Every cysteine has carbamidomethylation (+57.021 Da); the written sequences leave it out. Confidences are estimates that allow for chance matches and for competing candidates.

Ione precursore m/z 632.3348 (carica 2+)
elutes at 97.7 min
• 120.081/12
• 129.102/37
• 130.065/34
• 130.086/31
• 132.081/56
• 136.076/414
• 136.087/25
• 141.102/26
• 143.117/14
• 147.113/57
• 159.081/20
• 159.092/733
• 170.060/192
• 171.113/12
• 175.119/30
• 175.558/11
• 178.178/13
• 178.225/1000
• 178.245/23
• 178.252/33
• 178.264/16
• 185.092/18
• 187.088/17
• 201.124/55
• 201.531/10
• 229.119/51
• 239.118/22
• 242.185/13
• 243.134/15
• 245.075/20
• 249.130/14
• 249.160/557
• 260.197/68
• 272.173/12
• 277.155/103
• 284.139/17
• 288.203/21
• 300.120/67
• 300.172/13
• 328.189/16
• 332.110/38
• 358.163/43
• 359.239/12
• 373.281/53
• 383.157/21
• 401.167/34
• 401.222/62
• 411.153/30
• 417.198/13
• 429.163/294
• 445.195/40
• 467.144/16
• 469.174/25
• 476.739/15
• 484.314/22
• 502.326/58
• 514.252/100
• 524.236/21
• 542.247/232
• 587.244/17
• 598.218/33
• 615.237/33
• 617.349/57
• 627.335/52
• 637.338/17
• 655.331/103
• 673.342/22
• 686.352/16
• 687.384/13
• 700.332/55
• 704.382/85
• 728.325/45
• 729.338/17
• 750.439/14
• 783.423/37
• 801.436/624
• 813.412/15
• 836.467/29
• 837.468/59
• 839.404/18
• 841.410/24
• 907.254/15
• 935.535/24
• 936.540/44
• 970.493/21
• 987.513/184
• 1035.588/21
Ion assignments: y1 = 147.113, y2 = 260.197, y3 = 373.281, y4 = 502.326, y5 = 617.349, y6 = 704.382, y7 = 801.436, y7²⁺ = 401.222, y8 = 987.513, b2 = 277.155, y1-H2O = 129.102, y1-NH3 = 130.086, y2-H2O = 242.185, y4-H2O = 484.314, y5-H2O²⁺ = 300.172, y7-H2O = 783.423, y8-NH3 = 970.493, a2 = 249.160, internal-PS = 185.092, internal-EI = 243.134, internal-DE = 245.075, internal-WP = 284.139, internal-PSD = 300.120, internal-SDE = 332.110, internal-DEI = 358.163, internal-PSDE = 429.163, internal-SDEI = 445.195, internal-PSDEI = 542.247, internal-PSDEIL = 655.331, imm(Y) = 136.076, imm(W) = 159.092
Peptide candidates:
1. YIWPSDEILK, 0.99
PTMs: none
Backbone bonds with an ion: 8 of 9
Order not shown by the fragments: Y1-I2

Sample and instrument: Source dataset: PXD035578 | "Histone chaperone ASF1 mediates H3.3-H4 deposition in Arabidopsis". Taxonomy: Arabidopsis thaliana. Sample details: strain: Col-0; method: IP-MS, 140 min gradient, Orbitrap. Peptides were generated by digestion with trypsin. Acquired with HCD fragmentation.